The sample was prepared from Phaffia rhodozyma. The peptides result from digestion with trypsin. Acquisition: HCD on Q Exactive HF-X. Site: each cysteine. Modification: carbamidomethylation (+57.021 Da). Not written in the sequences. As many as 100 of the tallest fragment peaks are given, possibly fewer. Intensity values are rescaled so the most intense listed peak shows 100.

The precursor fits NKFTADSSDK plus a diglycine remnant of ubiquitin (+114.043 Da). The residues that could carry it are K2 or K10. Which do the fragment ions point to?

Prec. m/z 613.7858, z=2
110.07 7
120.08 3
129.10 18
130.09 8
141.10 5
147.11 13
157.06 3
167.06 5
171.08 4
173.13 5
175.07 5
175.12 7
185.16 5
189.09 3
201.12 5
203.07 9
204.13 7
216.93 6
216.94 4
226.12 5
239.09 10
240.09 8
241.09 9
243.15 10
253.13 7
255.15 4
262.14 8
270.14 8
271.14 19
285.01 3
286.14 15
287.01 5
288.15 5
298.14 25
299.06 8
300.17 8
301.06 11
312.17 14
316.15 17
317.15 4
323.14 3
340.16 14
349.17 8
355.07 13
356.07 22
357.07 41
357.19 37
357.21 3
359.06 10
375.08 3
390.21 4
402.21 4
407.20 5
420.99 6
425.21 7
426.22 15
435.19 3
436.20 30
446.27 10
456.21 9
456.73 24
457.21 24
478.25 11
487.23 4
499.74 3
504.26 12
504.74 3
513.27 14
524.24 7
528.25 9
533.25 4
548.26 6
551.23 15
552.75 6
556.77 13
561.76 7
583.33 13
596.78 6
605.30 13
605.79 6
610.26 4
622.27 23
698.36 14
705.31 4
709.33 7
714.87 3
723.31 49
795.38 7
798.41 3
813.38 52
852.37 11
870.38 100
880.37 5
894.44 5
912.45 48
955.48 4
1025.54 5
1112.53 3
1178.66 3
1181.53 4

Answer: K2 (NK(+114.04)FTADSSDK). The ions b2 at 357.19, y7 at 723.31 and y8 at 870.38 fit K2 and not K10.

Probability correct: 0.99
Annotated peaks:
870.38: y8
723.31: y7
357.19: b2
436.20: y4
622.27: y6
129.10: y1-H2O
551.23: y5
340.16: b2-NH3
556.77: y9++
147.11: y1
605.30: b4
504.26: b3
852.37: y8-H2O
130.09: y1-NH3
262.14: y2
349.17: y3
487.23: b3-NH3
705.31: y7-H2O
120.08: immonium F
435.19: int. FTAD
1112.53: y9